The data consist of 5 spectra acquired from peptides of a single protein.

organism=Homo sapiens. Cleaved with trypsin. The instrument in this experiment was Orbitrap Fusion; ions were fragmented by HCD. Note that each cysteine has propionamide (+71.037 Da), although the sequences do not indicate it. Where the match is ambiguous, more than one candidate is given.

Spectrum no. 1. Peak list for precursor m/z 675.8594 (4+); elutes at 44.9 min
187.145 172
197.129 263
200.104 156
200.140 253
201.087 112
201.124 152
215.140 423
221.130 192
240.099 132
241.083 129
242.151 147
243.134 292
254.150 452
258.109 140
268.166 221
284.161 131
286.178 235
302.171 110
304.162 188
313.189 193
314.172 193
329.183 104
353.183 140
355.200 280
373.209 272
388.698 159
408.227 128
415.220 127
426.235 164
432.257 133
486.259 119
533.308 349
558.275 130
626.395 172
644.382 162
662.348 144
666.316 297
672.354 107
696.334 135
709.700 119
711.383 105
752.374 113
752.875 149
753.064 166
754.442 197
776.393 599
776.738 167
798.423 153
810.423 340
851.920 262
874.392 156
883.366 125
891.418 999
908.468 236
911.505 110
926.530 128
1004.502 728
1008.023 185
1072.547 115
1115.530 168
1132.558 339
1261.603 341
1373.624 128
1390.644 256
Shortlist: {"ASITALEAKIAQLEEQLDNETKER": "confident, 99%"}
Explained peaks: int IT-28 = 187.145 | int IT-18 = 197.129 | int AQ = 200.104 | int AK = 200.140 | int EA = 201.087 | int SI = 201.124 | int IT = 215.140 | int EQ-18 = 240.099 | int QL = 242.151 | int LE = 243.134 | b3-18 = 254.150 | int EQ = 258.109 | int ITA-18 = 268.166 | int SIT-18 = 284.161 | int ITA = 286.178 | int SIT = 302.171 | y2 = 304.162 | int IAQ = 313.189 | int ALE = 314.172 | int EAK = 329.183 | b4-18 = 355.200 | b4 = 373.209 | y6^2 = 388.698 | int TALE = 415.220 | b5-18 = 426.235 | y3 = 432.257 | y4 = 533.308 | y9-17^2 = 558.275 | y5 = 662.348 | y17^3 = 672.354 | y12^2 = 752.374 | y12^2 isotope = 752.875 | y19^3 = 753.064 | y6 = 776.393 | y20^3 = 776.738 | y21^3 = 810.423 | y14^2 = 851.920 | y7-17 = 874.392 | y7 = 891.418 | y15^2 = 908.468 | y8 = 1004.502 | y17^2 = 1008.023 | y18^2 = 1072.547 | y9-17 = 1115.530 | y9 = 1132.558 | y10 = 1261.603 | y11-17 = 1373.624 | y11 = 1390.644

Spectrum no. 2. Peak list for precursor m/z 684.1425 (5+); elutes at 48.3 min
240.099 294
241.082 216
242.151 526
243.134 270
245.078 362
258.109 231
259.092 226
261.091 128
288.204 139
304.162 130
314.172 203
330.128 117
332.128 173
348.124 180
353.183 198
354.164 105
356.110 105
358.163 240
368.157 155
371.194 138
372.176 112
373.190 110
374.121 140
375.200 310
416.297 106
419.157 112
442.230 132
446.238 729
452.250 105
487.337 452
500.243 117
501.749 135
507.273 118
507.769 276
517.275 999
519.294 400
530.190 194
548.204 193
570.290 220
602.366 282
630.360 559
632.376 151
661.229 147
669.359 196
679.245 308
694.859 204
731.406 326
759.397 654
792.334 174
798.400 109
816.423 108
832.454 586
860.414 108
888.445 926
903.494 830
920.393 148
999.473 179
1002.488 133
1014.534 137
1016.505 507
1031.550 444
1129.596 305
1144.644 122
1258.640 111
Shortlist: {"ALEQQVEEMKTQLEELEDELQATEDAKLR": "confident, 99%"}
Explained peaks: y2 = 288.204 | b3 = 314.172 | int LEQ-18 = 353.183 | int EDE-18 = 356.110 | int VEE = 358.163 | int LEQ = 371.194 | int LEE = 372.176 | int EDE = 374.121 | y3 = 416.297 | b4 = 442.230 | y8^2 = 452.250 | y4 = 487.337 | y9-18^2 = 507.273 | y9-17^2 = 507.769 | b5 = 570.290 | y5 = 602.366 | b6 = 669.359 | y12^2 = 694.859 | y6 = 731.406 | b7 = 798.400 | y7 = 832.454 | y8 = 903.494 | y9 = 1031.550 | y10 = 1144.644

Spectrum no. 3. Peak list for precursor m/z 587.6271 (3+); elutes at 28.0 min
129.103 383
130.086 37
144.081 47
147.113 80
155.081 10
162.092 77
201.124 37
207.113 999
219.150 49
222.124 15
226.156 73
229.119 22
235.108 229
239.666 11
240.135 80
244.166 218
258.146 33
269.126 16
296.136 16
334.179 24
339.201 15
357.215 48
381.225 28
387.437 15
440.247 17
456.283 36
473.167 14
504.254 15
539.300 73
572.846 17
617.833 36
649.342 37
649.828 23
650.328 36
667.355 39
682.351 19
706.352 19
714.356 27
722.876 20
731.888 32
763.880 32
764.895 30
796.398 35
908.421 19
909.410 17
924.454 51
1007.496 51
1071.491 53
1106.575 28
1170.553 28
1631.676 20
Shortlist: {"SFVEKVM[Oxidation]QEQGTHPK": "confident, 99%"}
Explained peaks: y1-18 = 129.103 | y1-17 = 130.086 | y1 = 147.113 | int VE-28 = 201.124 | a2 = 207.113 | y2-18 = 226.156 | int VE = 229.119 | b2 = 235.108 | int EK-18 = 240.135 | y2 = 244.166 | int EK = 258.146 | int GTH = 296.136 | b3 = 334.179 | int VEK-18 = 339.201 | int VEK = 357.215 | y3 = 381.225 | int VEKV = 456.283 | int EKVM[Oxidation] = 504.254 | y5 = 539.300 | y11-64^2 = 617.833 | y6-18 = 649.342 | y11^2 = 649.828 | y6-17 = 650.328 | y6 = 667.355 | y12-64^2 = 682.351 | y12^2 = 714.356 | y13-64^2 = 731.888 | y13^2 = 763.880 | y7 = 796.398 | y8 = 924.454 | y9-64 = 1007.496 | y9 = 1071.491 | y10 = 1170.553

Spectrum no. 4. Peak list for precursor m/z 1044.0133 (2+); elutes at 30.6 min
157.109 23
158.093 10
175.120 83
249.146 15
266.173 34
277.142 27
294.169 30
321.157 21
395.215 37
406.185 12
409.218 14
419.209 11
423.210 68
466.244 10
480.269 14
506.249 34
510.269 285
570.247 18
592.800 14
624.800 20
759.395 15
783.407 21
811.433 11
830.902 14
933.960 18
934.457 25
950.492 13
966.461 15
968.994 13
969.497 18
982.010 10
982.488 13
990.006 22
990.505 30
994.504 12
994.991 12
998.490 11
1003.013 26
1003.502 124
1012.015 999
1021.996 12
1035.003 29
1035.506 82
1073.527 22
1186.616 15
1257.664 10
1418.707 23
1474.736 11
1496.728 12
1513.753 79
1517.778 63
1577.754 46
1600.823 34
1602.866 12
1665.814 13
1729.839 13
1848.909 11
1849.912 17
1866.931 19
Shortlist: {"RHEM[Oxidation]PPHIYAITDTAYR": "confident, 99%"}
Explained peaks: y1-18 = 157.109 | y1-17 = 158.093 | y1 = 175.120 | a2 = 266.173 | b2-17 = 277.142 | b2 = 294.169 | y2-17 = 321.157 | a3 = 395.215 | b3-17 = 406.185 | y3 = 409.218 | b3 = 423.210 | b4-64 = 506.249 | y4 = 510.269 | b4 = 570.247 | b10^2 = 624.800 | y13^2 = 759.395 | b14-18^2 = 830.902 | b8-64 = 950.492 | parent-64^2 = 1012.015 | parent-18^2 = 1035.003 | parent-17^2 = 1035.506 | y9 = 1073.527 | y10 = 1186.616 | b13-64 = 1513.753 | y13 = 1517.778 | b13 = 1577.754 | y14-64 = 1600.823 | b16-64 = 1848.909 | b16-64 isotope = 1849.912

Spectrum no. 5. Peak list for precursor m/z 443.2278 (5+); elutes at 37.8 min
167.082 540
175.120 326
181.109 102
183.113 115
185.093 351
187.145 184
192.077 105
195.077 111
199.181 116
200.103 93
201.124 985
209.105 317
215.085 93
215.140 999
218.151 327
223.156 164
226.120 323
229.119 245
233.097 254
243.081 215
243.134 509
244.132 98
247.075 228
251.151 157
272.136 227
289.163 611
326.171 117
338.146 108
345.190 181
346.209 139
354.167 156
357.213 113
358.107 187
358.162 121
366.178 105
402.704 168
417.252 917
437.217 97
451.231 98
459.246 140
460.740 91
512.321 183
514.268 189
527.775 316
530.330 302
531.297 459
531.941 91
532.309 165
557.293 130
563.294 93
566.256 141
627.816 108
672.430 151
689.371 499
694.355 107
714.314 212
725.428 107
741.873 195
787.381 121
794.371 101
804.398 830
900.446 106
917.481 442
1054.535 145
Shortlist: {"LEMDLKDLEAHIDSANKNR": "confident, 99%"}
Explained peaks: y1 = 175.120 | int AH-28 = 181.109 | int DL-28 = 201.124 | int AH = 209.105 | a2 = 215.140 | int HI-28 = 223.156 | int DL = 229.119 | b2 = 243.134 | int KD = 244.132 | int MD = 247.075 | int HI = 251.151 | y2-17 = 272.136 | y2 = 289.163 | int EAH = 338.146 | y6^2 = 345.190 | int DLK = 357.213 | int DLE = 358.162 | int HID = 366.178 | y7^2 = 402.704 | int AHID = 437.217 | int LEAH = 451.231 | y8^2 = 459.246 | y9^2 = 527.775 | y4 = 531.297 | y10^2 = 563.294 | y11^2 = 627.816 | y6 = 689.371 | y13^2 = 741.873 | y7-17 = 787.381 | y7 = 804.398 | y8-17 = 900.446 | y8 = 917.481 | y9 = 1054.535

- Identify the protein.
  Myosin-9 (MYH9, P35579).